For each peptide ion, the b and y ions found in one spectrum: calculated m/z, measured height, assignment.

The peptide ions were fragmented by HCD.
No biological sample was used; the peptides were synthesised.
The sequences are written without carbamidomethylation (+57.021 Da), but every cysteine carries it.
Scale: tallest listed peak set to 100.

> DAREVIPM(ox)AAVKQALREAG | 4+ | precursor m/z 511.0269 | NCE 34
147.076 [1] y2
187.071 [3] b2
236.611 [2] b4 2+
273.156 [1] y5 2+
286.145 [5] b5 2+
342.687 [1] b6 2+
343.172 [3] b3
372.704 [3] y7 2+
391.214 [3] b7 2+
436.751 [7] y8 2+
453.247 [64] y13 3+
464.731 [1] b8 2+
472.215 [21] b4
500.250 [1] b9 2+
521.804 [5] y10 2+
545.304 [10] y5
557.322 [19] y11 2+
571.283 [100] b5
616.341 [20] y6
630.840 [15] y12 2+
632.344 [1] b17 3+
649.350 [1] b12 2+
679.366 [63] y13 2+
684.367 [45] b6
744.400 [16] y7
872.495 [9] y8
971.563 [4] y9
1042.600 [3] y10
1113.637 [5] y11

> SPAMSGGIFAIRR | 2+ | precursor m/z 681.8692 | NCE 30
175.119 [100] y1
185.092 [28] b2
256.129 [49] b3
387.170 [14] b4
589.827 [13] y11 2+
638.353 [37] y12 2+
889.537 [18] y8
976.569 [17] y9
1107.609 [22] y10
1188.619 [23] b12

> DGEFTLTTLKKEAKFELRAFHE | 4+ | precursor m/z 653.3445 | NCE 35
148.060 [100] y1
173.056 [71] b2
258.142 [11] y6 3+
285.119 [31] y2
301.156 [1] y7 3+
302.098 [78] b3
330.167 [3] y5 2+
386.709 [17] y6 2+
412.227 [2] b11 3+
416.556 [1] y10 3+
432.188 [2] y3
449.167 [5] b4
451.230 [2] y7 2+
503.225 [2] y4
524.764 [4] y8 2+
544.967 [3] y13 3+
550.214 [2] b5
582.661 [4] y14 3+
588.812 [6] y9 2+
616.344 [12] y15 3+
624.330 [16] y10 2+
650.027 [36] y16 3+
687.721 [34] y17 3+
688.852 [7] y11 2+
703.384 [2] b18 3+
721.404 [56] y18 3+
752.899 [15] y12 2+
770.427 [43] y19 3+
813.441 [6] y20 3+
816.946 [14] y13 2+
832.448 [4] y21 3+
873.489 [7] y14 2+
901.453 [7] y7
924.012 [10] y15 2+
974.536 [17] y16 2+
1031.078 [6] y17 2+
1048.521 [9] y8
1081.602 [7] y18 2+